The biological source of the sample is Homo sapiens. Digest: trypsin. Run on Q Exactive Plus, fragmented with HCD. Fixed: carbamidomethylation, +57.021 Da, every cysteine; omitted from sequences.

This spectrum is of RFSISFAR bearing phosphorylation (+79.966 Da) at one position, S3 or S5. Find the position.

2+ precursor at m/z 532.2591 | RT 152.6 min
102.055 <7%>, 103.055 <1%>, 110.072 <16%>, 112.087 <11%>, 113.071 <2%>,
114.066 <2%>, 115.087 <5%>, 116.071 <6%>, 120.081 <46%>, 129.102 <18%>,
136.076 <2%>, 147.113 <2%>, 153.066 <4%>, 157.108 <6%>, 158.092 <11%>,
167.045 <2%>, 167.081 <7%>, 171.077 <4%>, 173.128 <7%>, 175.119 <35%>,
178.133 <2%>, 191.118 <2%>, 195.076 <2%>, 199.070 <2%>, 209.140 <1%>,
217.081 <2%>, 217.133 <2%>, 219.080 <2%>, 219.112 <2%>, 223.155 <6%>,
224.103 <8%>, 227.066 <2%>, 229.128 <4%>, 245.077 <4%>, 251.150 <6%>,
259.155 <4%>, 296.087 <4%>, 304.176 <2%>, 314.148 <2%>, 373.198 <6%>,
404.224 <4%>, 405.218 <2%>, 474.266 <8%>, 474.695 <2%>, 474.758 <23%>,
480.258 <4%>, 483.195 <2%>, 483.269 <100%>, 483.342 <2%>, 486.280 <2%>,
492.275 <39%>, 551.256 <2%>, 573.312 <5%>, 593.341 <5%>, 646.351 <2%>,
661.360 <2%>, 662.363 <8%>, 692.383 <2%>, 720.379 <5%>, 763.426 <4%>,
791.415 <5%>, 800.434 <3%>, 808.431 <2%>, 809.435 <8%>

S3 bears the modification, and the peptide is RFS[+79.9663]ISFAR. Ion(s) y4 at 480.258 and y5 at 593.341: match for S3, no match for S5.

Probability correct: 0.99
Ions assigned: prec-H3PO4^2 483.269, F immonium 120.081, y1 175.119, R-NH3 immonium 112.087, y1-NH3 158.092, y6-H3PO4 662.363, y7-H3PO4 809.435, b3-H3PO4 373.198, y1-H2O 157.108, b5-H3PO4 573.312, b7-H3PO4 791.415, b6-H3PO4 720.379, y5 593.341, y4 480.258, y2-NH3 229.128, b2 304.176, int. FA-CO 191.118, y7-H3PO4^2 405.218, int. FA 219.112, b4-H3PO4 486.280